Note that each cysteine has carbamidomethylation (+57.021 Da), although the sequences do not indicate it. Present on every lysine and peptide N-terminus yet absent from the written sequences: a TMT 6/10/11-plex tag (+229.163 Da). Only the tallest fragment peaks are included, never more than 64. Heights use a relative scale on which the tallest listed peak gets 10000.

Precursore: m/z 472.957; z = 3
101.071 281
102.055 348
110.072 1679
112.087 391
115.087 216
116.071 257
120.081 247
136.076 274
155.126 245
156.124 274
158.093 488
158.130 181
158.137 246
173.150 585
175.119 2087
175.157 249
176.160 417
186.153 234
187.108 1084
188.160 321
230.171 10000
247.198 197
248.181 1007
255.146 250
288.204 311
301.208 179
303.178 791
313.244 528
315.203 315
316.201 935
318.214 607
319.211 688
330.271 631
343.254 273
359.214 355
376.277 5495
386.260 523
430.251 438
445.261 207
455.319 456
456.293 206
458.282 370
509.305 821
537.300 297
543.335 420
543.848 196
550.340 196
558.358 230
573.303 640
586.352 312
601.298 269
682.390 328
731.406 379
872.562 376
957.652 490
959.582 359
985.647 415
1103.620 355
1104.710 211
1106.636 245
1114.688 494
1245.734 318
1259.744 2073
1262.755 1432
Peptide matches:
#1 LDKGLEQR (0.90)
PTMs: only the fixed ones | Chemical formula: C56[13C]8H111N15[15N]2O18 | Theoretical neutral mass: 1415.8502 Da | Explained intensity: 38% | Protein: TNFAIP3-interacting protein 1 (TNIP1, Q15025) | Location: 226-233 | Order not shown by the fragments: K3-G4
Assignments: 101.071 is imm. Q, 102.055 is imm. E, 112.087 is imm. R-NH3, 158.093 is y1-NH3, 175.119 is y1, 230.171 is whole tag, 303.178 is y2, 343.254 is b1, 458.282 is b2, 872.562 is b4, 957.652 is a5, 959.582 is y6, 985.647 is b5, 1114.688 is b6

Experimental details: The sample under study is from Homo sapiens. Conditions of this sample: strain: iPSC line with NKX2-1 GFP and SFTPC tdTomato reporters; material: iPSC-derived alveolar epithelial type 2 cells; genotype: doxycycline-inducible KRAS G12D in AAVS1; extract: whole proteome; tmt mix: doxycycline vs vehicle. Protein digestion was performed with trypsin. Which instrument? Q Exactive HF-X. The peak lists were processed by MaxQuant, which moves fragments of known charge to their 1+ m/z.